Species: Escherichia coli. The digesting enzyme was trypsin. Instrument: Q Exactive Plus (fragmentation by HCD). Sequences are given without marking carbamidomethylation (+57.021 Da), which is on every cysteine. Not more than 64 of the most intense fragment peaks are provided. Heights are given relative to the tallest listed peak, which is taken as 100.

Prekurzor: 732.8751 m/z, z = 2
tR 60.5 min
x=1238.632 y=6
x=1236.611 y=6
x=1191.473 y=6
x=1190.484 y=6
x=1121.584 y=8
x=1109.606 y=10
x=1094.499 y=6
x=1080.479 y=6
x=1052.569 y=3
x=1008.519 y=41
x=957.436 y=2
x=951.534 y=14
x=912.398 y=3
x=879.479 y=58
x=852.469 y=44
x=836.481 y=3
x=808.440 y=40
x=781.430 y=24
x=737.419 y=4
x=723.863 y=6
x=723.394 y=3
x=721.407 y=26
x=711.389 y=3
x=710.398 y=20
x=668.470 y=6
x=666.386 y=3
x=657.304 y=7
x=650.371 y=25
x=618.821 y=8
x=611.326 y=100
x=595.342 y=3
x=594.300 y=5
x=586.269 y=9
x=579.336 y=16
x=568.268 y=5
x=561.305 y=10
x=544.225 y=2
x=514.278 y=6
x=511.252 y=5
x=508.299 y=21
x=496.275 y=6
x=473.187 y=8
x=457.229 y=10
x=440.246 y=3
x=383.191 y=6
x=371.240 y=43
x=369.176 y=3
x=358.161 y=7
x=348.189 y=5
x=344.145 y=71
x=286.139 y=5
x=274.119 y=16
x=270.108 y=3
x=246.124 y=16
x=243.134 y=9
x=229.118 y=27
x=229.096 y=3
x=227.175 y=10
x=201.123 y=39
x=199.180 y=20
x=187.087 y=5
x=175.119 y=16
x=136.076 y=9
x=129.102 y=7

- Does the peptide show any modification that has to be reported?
  No, none.

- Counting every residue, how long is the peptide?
  It has 14 residues.

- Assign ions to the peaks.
  175.119 is y(1), 201.123 is a(2), 229.118 is b(2), 243.134 is int. LE, 344.145 is b(3), 358.161 is int. DLE, 371.240 is y(3), 440.246 is y(9)++, 457.229 is b(4), 508.299 is y(4), 561.305 is y(11)++, 568.268 is b(5)-H2O, 579.336 is y(5), 586.269 is b(5), 618.821 is y(12)++, 650.371 is y(6), 657.304 is b(6), 721.407 is y(7), 723.863 is precursor-H2O++, 808.440 is y(8), 879.479 is y(9), 1008.519 is y(10), 1094.499 is b(11)

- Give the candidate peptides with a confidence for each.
  DLDLEASAAAHPVR (prob. 99%)
Further peaks fit a co-eluting peptide: LIEGTVAAVPPQGGR (2+, m/z 732.91): 227.175 is b(2), 611.326 is y(6), 781.430 is y(8), 852.469 is y(9), 951.534 is y(10), 1109.606 is y(12)